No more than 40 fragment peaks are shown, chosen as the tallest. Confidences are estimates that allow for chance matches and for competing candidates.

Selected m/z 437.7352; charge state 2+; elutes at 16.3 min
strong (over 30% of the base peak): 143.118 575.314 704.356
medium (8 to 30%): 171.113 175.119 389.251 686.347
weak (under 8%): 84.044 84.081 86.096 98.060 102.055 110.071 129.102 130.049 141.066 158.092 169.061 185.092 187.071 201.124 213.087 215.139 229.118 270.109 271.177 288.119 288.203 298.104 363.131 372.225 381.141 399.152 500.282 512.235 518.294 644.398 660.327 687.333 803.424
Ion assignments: {"imm E-H2O": 84.044, "imm L/I": 86.096, "imm E": 102.055, "a2": 143.118, "y1-NH3": 158.092, "internal-EG-H2O": 169.061, "b2": 171.113, "y1": 175.119, "internal-EG": 187.071, "internal-VE-CO": 201.124, "internal-TL": 215.139, "internal-VE": 229.118, "internal-GET-H2O": 270.109, "y2-NH3": 271.177, "internal-GET": 288.119, "y2": 288.203, "y3-NH3": 372.225, "y3": 389.251, "y4-H2O": 500.282, "y4": 518.294, "y5": 575.314, "y6-H2O": 686.347, "y6-NH3": 687.333, "y6": 704.356, "y7": 803.424}
Putative peptide: AVEGETLR (confidence 0.99)
Mods: none
Calculated mass: 873.4556 Da
Explained intensity: 93%
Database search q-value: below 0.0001
Residues whose order the peaks leave open: none

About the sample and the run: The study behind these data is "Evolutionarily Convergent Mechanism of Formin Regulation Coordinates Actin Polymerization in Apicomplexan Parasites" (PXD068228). The sample comes from Toxoplasma gondii ME49. The sample: strain: ME49; extract: in-gel tryptic digest. The digesting enzyme was trypsin. Acquisition instrument: Orbitrap Eclipse.